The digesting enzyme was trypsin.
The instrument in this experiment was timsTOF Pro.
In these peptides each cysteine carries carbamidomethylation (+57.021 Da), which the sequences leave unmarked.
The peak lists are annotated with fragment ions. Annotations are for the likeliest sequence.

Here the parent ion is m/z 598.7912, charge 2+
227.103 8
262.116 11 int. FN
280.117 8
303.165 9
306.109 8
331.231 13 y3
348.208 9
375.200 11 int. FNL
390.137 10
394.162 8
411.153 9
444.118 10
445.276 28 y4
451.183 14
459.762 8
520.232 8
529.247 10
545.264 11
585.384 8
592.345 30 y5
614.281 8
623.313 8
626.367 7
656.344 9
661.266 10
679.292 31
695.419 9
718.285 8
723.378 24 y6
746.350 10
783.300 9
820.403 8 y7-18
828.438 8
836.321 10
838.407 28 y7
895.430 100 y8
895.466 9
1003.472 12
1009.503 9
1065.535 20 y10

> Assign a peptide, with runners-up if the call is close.
MGLGDMFNLAK
Assignment confidence: very high, 99%
Runners-up: none found